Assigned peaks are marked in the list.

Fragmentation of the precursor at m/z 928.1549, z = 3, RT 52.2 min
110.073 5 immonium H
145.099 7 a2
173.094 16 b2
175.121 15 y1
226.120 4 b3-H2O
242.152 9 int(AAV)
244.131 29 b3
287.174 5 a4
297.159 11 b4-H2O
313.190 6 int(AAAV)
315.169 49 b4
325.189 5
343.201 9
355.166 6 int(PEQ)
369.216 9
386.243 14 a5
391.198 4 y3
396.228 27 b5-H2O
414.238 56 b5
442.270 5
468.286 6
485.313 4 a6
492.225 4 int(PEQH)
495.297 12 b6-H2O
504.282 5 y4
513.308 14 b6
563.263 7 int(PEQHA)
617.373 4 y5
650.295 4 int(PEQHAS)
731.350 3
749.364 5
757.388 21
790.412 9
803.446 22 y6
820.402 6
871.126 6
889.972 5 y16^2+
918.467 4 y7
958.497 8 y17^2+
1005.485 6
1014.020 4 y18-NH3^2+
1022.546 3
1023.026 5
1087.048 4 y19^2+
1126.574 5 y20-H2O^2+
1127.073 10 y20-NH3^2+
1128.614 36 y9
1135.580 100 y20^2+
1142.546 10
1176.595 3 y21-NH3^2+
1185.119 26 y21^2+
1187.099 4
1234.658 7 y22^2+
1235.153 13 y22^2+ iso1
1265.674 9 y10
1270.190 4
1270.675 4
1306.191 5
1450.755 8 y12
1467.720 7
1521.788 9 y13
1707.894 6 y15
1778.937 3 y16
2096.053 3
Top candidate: TAAAVVPEQHASVAGQHPLDWLLTDR (99%)
Mods: none | Molecular formula: C123H192N36O38 | Monoisotopic mass: 2781.4198 Da | Error: +8.3 ppm | Matched intensity: 82% | Bond coverage: 19 of 25 | Source protein: BMP/retinoic acid-inducible neural-specific protein 2 (BRINP2, Q9C0B6) | Species: Homo sapiens | Observed mass: 2781.443 Da

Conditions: Material from Homo sapiens was analysed. Precursors were fragmented using HCD.